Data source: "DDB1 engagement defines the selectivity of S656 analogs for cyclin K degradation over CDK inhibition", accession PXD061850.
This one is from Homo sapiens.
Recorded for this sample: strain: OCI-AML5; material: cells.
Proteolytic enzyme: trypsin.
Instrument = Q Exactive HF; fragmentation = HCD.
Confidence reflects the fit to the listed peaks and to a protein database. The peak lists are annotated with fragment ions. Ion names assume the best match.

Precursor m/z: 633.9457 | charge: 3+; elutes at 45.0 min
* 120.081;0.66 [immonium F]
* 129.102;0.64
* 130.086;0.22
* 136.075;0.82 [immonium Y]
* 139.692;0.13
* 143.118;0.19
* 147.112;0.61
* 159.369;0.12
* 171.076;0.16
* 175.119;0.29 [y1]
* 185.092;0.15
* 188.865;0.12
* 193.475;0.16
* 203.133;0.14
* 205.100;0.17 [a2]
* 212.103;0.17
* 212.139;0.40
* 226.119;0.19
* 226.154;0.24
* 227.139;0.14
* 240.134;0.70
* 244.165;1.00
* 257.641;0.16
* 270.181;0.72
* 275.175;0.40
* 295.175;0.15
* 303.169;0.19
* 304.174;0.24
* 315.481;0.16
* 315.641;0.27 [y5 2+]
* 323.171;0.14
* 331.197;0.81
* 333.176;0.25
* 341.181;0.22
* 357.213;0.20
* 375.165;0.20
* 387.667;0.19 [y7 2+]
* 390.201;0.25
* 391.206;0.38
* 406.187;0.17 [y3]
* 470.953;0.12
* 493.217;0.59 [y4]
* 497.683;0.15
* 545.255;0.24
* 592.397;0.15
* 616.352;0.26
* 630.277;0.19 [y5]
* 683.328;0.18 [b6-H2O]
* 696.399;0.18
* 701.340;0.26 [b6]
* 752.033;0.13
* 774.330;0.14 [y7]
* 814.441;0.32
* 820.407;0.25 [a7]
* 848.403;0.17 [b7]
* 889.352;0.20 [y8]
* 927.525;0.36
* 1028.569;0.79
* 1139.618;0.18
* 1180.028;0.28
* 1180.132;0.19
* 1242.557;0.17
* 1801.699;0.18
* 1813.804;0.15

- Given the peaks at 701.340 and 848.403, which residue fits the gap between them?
  The gap comes to 147.063. The residue that fits is phenylalanine (F), residue mass 147.068.

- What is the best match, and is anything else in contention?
  TMRPQSFYDGSHSC[Carbamidomethyl]AR, 99%

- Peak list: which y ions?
  y1, y3, y4, y5, y7 and y8.

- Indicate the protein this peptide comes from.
  S-methyl-5'-thioadenosine phosphorylase (MTAP, Q13126), residues 118 to 133.

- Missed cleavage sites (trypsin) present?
  No.